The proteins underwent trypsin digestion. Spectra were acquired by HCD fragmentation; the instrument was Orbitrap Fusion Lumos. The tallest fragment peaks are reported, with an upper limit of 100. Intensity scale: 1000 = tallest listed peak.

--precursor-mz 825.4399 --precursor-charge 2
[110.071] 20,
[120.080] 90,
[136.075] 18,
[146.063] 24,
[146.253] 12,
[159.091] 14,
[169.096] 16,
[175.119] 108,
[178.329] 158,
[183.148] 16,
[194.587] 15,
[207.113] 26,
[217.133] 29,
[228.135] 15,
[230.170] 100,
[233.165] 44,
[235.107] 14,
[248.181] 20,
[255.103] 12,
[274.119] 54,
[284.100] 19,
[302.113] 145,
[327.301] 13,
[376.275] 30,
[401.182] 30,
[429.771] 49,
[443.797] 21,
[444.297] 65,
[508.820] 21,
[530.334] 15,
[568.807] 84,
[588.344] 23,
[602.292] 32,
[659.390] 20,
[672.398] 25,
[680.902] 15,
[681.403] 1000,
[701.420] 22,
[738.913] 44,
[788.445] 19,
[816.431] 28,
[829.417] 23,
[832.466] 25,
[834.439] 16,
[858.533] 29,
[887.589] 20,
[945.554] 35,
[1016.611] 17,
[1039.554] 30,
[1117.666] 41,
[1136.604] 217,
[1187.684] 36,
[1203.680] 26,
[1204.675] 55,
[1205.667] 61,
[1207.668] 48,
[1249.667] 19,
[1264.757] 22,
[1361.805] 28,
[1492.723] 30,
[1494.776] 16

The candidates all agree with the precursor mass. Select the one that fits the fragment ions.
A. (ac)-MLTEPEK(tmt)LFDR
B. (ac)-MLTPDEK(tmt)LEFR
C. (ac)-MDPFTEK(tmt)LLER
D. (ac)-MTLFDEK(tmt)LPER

C, i.e. (ac)-MDPFTEK(tmt)LLER.

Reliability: 0.99
Fragment ions: 175.119 -> y1, 530.334 -> y4, 887.589 -> y5, 444.297 -> y5 2+, 1016.611 -> y6, 508.820 -> y6 2+, 1117.666 -> y7, 1264.757 -> y8, 1361.805 -> y9, 681.403 -> y9 2+, 738.913 -> y10 2+, 672.398 -> y9-H2O 2+, 146.063 -> a1, 816.431 -> prec-H2O 2+, 945.554 -> internal-PFTEK(tmt)L, 120.080 -> immonium F, 230.170 -> tag ion